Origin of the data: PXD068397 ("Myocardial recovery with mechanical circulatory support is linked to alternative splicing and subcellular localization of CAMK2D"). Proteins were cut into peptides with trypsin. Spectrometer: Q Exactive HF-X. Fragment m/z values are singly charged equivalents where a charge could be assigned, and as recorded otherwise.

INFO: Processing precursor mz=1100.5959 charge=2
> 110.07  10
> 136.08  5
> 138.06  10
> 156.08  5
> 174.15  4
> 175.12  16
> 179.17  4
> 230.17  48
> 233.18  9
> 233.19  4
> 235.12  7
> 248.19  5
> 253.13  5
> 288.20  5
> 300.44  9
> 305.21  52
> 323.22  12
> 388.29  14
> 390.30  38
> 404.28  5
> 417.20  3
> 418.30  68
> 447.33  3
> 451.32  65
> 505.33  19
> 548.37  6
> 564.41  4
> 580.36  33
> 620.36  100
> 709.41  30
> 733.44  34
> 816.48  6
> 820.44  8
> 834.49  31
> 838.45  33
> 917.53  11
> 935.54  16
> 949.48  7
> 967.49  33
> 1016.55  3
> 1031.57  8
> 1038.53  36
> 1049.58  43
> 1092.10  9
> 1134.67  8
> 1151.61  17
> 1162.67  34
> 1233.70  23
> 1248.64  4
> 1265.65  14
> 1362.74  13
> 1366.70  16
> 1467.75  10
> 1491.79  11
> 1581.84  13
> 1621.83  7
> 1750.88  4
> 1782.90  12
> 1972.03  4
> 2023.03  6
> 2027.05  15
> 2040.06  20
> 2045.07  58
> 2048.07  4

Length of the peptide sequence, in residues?
The peptide is 14 residues long.

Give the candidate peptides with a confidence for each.
* (tmtpro)-ISDLTTNLAEEEEK(tmtpro) 99%

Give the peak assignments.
{"620.36": "b3", "418.30": "b1", "451.32": "y1", "305.21": "whole tag", "1049.58": "b7", "390.30": "a1", "1038.53": "y6", "1162.67": "b8", "733.44": "b4", "838.45": "y4", "580.36": "y2", "967.49": "y5", "834.49": "b5", "709.41": "y3", "1233.70": "b9", "505.33": "b2", "1151.61": "y7", "1366.70": "y9", "935.54": "b6", "1265.65": "y8", "1362.74": "b10", "1782.90": "y13", "1491.79": "b11", "917.53": "b6-H2O", "1467.75": "y10", "820.44": "y4-H2O", "1031.57": "b7-H2O", "1134.67": "a8", "949.48": "y5-H2O", "816.48": "b5-H2O", "1248.64": "y8-NH3", "417.20": "internal-SDLT"}

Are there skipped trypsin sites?
Missed cleavages: none.

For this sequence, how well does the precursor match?
The error is +0.2 ppm, given a calculated m/z of 1100.5957.